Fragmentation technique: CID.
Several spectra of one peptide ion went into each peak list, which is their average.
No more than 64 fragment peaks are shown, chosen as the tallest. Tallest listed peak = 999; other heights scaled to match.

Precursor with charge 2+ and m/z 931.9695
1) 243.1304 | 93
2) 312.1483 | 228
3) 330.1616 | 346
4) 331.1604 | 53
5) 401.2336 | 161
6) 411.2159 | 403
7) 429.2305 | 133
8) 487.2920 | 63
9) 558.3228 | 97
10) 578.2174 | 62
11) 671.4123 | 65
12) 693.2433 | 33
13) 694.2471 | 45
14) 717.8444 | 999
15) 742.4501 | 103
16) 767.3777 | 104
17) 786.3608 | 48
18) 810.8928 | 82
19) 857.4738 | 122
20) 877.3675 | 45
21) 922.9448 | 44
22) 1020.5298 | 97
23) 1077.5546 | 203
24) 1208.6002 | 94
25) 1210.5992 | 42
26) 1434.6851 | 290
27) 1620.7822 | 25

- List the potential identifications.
  LESVPEMGYDALASKPR
Confidence: secure

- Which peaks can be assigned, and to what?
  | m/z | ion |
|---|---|
| 243.1304 | b2 |
| 312.1483 | b3-H2O |
| 330.1616 | b3 |
| 331.1604 | b3 13C |
| 401.2336 | a4 |
| 411.2159 | b4-H2O |
| 429.2305 | b4 |
| 487.2920 | y4 |
| 558.3228 | y5 |
| 578.2174 | internal PEMGY |
| 671.4123 | y6 |
| 693.2433 | internal PEMGYD |
| 717.8444 | y13(2+) |
| 742.4501 | y7 |
| 767.3777 | y14(2+) |
| 786.3608 | b7 |
| 810.8928 | y15(2+) |
| 857.4738 | y8 |
| 922.9448 | parent-H2O(2+) |
| 1020.5298 | y9 |
| 1077.5546 | y10 |
| 1208.6002 | y11 |
| 1434.6851 | y13 |
| 1620.7822 | y15 |